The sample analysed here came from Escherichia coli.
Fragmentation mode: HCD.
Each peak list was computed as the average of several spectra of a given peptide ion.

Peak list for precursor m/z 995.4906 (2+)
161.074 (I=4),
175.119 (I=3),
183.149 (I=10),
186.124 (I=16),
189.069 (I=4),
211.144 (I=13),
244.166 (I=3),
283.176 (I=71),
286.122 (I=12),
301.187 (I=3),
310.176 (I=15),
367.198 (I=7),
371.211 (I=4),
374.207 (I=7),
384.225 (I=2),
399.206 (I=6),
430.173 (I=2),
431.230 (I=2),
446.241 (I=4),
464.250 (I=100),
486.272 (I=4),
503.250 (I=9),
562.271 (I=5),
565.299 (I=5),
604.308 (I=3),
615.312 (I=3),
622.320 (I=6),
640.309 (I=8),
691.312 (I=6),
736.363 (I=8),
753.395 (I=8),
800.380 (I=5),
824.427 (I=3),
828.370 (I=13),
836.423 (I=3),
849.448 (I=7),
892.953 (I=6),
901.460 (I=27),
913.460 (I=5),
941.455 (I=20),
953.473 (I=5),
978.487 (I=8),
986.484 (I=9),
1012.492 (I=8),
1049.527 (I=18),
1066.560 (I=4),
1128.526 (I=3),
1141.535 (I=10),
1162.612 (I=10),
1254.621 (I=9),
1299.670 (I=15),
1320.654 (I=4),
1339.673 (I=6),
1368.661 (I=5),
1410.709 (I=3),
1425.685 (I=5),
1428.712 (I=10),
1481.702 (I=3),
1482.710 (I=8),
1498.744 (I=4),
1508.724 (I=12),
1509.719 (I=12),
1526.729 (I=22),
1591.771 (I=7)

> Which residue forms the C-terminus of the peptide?
Residue: tyrosine (Y).

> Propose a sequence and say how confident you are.
GMPLYEHIAELNGTPGKY, probability 0.99

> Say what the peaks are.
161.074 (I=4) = a2,
175.119 (I=3) = unassigned,
183.149 (I=10) = int. PL-CO,
186.124 (I=16) = int. GK,
189.069 (I=4) = b2,
211.144 (I=13) = int. PL,
244.166 (I=3) = unassigned,
283.176 (I=71) = int. PGK,
286.122 (I=12) = b3,
301.187 (I=3) = unassigned,
310.176 (I=15) = y2,
367.198 (I=7) = y3,
371.211 (I=4) = a4,
374.207 (I=7) = int. PLY,
384.225 (I=2) = int. TPGK,
399.206 (I=6) = b4,
430.173 (I=2) = int. YEH,
431.230 (I=2) = unassigned,
446.241 (I=4) = y4-H2O,
464.250 (I=100) = y4,
486.272 (I=4) = unassigned,
503.250 (I=9) = int. PLYE,
562.271 (I=5) = b5,
565.299 (I=5) = y5,
604.308 (I=3) = y6-H2O,
615.312 (I=3) = unassigned,
622.320 (I=6) = y6,
640.309 (I=8) = int. PLYEH,
691.312 (I=6) = b6,
736.363 (I=8) = y7,
753.395 (I=8) = int. PLYEHI,
800.380 (I=5) = a7,
824.427 (I=3) = unassigned,
828.370 (I=13) = b7,
836.423 (I=3) = unassigned,
849.448 (I=7) = y8,
892.953 (I=6) = y16-NH3++,
901.460 (I=27) = y16++,
913.460 (I=5) = a8,
941.455 (I=20) = b8,
953.473 (I=5) = unassigned,
978.487 (I=8) = y9,
986.484 (I=9) = p-H2O++,
1012.492 (I=8) = b9,
1049.527 (I=18) = y10,
1066.560 (I=4) = unassigned,
1128.526 (I=3) = unassigned,
1141.535 (I=10) = b10,
1162.612 (I=10) = y11,
1254.621 (I=9) = b11,
1299.670 (I=15) = y12,
1320.654 (I=4) = unassigned,
1339.673 (I=6) = unassigned,
1368.661 (I=5) = b12,
1410.709 (I=3) = y13-H2O,
1425.685 (I=5) = b13,
1428.712 (I=10) = y13,
1481.702 (I=3) = unassigned,
1482.710 (I=8) = unassigned,
1498.744 (I=4) = a14,
1508.724 (I=12) = b14-H2O,
1509.719 (I=12) = b14-H2O isotope,
1526.729 (I=22) = b14,
1591.771 (I=7) = y14

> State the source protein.
Enolase (eno, P0A6P9), residues 127 to 144.